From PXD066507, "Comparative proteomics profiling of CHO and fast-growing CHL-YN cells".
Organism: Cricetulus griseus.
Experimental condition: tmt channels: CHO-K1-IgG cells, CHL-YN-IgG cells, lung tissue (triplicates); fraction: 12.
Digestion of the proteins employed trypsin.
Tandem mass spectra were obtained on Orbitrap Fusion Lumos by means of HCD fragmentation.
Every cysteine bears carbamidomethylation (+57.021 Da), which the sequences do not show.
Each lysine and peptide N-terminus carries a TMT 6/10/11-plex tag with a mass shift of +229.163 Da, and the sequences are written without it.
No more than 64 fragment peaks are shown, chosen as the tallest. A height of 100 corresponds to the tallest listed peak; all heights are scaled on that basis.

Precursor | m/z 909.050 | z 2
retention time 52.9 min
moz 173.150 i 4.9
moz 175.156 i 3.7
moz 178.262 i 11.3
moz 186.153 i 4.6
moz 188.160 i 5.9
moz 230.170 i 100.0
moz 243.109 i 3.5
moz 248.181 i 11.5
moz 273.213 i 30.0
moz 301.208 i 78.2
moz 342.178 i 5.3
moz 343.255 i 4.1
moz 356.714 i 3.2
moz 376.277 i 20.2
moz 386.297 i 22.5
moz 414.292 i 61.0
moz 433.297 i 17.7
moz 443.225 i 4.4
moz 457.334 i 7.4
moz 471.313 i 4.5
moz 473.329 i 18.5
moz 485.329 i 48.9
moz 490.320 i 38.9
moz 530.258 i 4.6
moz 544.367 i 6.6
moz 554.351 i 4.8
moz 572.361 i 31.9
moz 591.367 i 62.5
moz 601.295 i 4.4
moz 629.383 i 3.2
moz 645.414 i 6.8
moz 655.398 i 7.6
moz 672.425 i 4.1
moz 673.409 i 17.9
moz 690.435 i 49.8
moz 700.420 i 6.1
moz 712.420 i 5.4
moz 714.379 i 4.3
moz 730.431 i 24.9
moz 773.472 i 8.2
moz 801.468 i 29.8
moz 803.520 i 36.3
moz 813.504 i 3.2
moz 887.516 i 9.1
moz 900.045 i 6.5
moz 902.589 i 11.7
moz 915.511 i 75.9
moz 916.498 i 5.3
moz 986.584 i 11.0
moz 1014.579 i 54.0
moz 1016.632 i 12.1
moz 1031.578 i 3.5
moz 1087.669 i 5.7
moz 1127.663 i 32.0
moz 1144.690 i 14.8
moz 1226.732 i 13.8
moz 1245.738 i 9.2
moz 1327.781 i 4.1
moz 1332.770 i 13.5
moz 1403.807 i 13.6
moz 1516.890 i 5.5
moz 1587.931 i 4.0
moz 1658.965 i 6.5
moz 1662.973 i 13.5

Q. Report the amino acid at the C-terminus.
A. Lysine (K)

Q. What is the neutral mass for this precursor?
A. 1816.085 Da, calculated as (m/z − 1.00728) × 2.

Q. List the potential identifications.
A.
#1 AIASTGANVIVTGGK, 99%

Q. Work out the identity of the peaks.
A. 230.170 [intact tag], 301.208 [b1], 915.511 [b8], 591.367 [y4], 414.292 [b2], 1014.579 [b9], 690.435 [y5], 485.329 [b3], 490.320 [y3], 803.520 [y6], 1127.663 [b10], 572.361 [b4], 273.213 [a1], 801.468 [b7], 730.431 [b6], 386.297 [a2], 376.277 [y1], 673.409 [b5], 433.297 [y2], 1144.690 [y10], 1226.732 [b11], 1403.807 [y13], 1332.770 [y12], 1016.632 [y8], 902.589 [y7], 986.584 [a9], 1245.738 [y11], 887.516 [a8], 773.472 [a7], 655.398 [b5-H2O], 457.334 [a3], 645.414 [a5], 544.367 [a4], 900.045 [p-H2O(2+)], 1087.669 [y9], 1516.890 [y14], 712.420 [b6-H2O], 342.178 [GANV internal], 554.351 [b4-H2O], 672.425 [y5-H2O], 1327.781 [b12], 243.109 [GAN internal]

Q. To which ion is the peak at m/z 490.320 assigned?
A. m/z 490.320 is labelled y3, which refers to the last 3 residues (GGK), charge 1+.

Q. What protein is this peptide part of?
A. T-complex protein 1 subunit theta (Cct8, A0A8C2QC84), residues 282 to 296; it is shared, with other genes numbering 2.

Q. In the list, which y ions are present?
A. y1, y2, y3, y4, y5, y6, y7, y8, y9, y10, y11, y12, y13 and y14.

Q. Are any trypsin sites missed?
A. None present.